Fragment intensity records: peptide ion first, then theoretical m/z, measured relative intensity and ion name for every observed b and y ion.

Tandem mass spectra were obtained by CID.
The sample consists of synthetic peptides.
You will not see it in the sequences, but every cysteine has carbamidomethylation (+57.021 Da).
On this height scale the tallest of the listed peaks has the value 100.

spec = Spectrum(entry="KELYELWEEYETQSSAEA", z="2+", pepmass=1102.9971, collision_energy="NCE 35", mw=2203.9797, mz_values=np.array([371.229, 464.199, 534.292, 592.257, 663.335, 693.305, 756.848, 776.419, 807.372, 822.348, 871.401, 914.917, 958.433, 962.498, 985.411, 993.952, 1058.473, 1091.541, 1220.583, 1243.496, 1383.647, 1429.575, 1512.689, 1542.659, 1613.737, 1741.796, 1828.828]), intensity_values=np.array([3, 5, 5, 5, 11, 8, 5, 26, 5, 11, 8, 21, 13, 45, 42, 11, 100, 18, 32, 18, 29, 21, 26, 5, 11, 16, 5]), annotation=["b3", "y5", "b4", "y6", "b5", "y7", "b11++", "b6", "b12++", "y8", "b13++", "b14++", "b15++", "b7", "y9", "b16++", "b17++", "b8", "b9", "y11", "b10", "y12", "b11", "y13", "b12", "b13", "b14"])

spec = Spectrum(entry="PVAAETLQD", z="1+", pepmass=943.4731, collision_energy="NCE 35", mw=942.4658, mz_values=np.array([268.166, 339.203, 468.245, 476.235, 569.293, 605.278, 676.315, 682.377, 747.352, 810.436]), intensity_values=np.array([1, 4, 34, 2, 21, 4, 8, 42, 6, 100]), annotation=["b3", "b4", "b5", "y4", "b6", "y5", "y6", "b7", "y7", "b8"])

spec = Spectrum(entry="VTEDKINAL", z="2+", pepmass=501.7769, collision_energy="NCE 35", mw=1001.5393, mz_values=np.array([201.123, 203.139, 287.148, 317.182, 330.166, 343.690, 400.711, 401.719, 430.266, 436.230, 445.193, 452.243, 558.361, 573.288, 673.388, 686.372, 800.415, 802.430, 871.452, 903.478]), intensity_values=np.array([27, 7, 2, 7, 6, 3, 6, 13, 16, 57, 28, 24, 14, 13, 22, 60, 14, 100, 29, 14]), annotation=["b2", "y2", "b5++", "y3", "b3", "b6++", "b7++", "y7++", "y4", "b8++", "b4", "y8++", "y5", "b5", "y6", "b6", "b7", "y7", "b8", "y8"])